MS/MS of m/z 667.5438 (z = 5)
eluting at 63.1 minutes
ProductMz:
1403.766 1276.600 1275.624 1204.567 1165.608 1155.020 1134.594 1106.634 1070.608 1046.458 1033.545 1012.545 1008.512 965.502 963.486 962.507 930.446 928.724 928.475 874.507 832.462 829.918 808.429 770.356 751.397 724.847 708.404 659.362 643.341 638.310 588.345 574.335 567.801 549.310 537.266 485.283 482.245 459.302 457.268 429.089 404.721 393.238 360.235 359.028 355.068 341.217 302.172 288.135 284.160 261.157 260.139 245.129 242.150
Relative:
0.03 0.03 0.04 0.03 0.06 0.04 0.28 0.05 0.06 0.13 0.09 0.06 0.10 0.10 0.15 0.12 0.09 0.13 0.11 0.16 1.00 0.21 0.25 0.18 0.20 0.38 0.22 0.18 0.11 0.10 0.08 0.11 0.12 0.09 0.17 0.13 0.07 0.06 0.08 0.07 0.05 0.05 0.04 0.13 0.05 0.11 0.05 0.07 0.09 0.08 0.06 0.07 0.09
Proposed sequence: STLQQLLKLPQEEGDHQIADAETAEEVKGR [0.60]
Matched peaks:
* 284.160 = b3-H2O+
* 302.172 = b3+
* 360.235 = y3+
* 459.302 = y4+
* 588.345 = y5+
* 638.310 = y12++
* 770.356 = y21+++
* 1155.020 = y21++
* 1204.567 = y11+
* 1275.624 = y12+

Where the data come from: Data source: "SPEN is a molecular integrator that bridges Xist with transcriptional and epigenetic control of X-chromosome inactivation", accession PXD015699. Organism: Mus musculus. Recorded for this sample: material: nuclear extract; extract: GFP-trap immunoprecipitate. Peptides were produced with trypsin as the protease. Acquisition details: instrument Q Exactive HF-X, fragmentation HCD.